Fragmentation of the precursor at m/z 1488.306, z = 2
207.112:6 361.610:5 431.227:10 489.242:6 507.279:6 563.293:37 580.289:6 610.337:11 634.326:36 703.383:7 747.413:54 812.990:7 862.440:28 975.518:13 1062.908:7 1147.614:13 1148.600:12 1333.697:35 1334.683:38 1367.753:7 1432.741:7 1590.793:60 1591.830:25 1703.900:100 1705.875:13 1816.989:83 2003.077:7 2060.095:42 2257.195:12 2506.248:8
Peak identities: 563.29 -> y5; 634.33 -> y6; 747.41 -> y7; 862.44 -> y8; 975.52 -> y9; 1147.61 -> y11; 1333.70 -> y12; 1432.74 -> y13; 1703.90 -> y16; 1816.99 -> y17; 2003.08 -> y18; 2060.10 -> y19; 489.24 -> y4-NH3; 1148.60 -> y22-NH3++; 431.23 -> b4-H2O; 1367.75 -> b13-H2O
Best hit: TLSFLTGPVGWIITGVWTAIDIAGPAYR, 0.90
Mods: none
Calculated mass: 2974.5957 Da
Intensity explained: 70%
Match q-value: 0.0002
Protein: UPF0174 protein HP_1588 (HP_1588, O26107)
Location: 195-222
Protein's organism: Helicobacter pylori
Order not fixed by the main ion series: T1-V9, I13-G15, T18-A19, G24-R28

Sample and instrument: Sample details: organism: Helicobacter pylori. Digestion: trypsin.